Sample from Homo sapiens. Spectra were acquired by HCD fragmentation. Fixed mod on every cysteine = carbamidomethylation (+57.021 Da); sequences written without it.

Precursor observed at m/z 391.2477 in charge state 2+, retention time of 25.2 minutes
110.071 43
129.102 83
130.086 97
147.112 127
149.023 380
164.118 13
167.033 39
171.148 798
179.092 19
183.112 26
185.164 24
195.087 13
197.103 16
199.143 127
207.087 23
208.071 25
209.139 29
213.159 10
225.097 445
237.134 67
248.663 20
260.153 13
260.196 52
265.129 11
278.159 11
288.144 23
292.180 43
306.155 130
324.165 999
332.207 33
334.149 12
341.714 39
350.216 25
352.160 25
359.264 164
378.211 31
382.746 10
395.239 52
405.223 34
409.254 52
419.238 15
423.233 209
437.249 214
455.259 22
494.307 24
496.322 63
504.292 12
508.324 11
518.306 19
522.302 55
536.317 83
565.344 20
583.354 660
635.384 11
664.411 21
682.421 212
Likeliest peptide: VVSHVIK (confidence 99%)
Mass error: -6.3 ppm; Protein: 4-hydroxyphenylpyruvate dioxygenase (HPD, P32754); Observed mass: 780.481 Da
Fragment annotation: 324.165 [int VSH]; 171.148 [a2]; 583.354 [y5]; 225.097 [int SH]; 437.249 [int SHVI]; 682.421 [y6]; 423.233 [b4]; 359.264 [y3]; 306.155 [int VSH-H2O]; 147.112 [y1]; 199.143 [b2]; 130.086 [y1-NH3]; 129.102 [y1-H2O]; 237.134 [int HV]; 496.322 [y4]; 522.302 [b5]; 260.196 [y2]; 395.239 [a4]; 292.180 [y5²⁺]; 110.071 [imm(H)]; 341.714 [y6²⁺]; 405.223 [b4-H2O]; 209.139 [int HV-CO]; 350.216 [int HVI]; 494.307 [a5]; 185.164 [int VI-CO]; 207.087 [int SH-H2O]; 664.411 [y6-H2O]; 248.663 [y4²⁺]; 565.344 [y5-H2O]; 197.103 [int SH-CO]; 504.292 [b5-H2O]; 635.384 [b6]; 213.159 [int VI]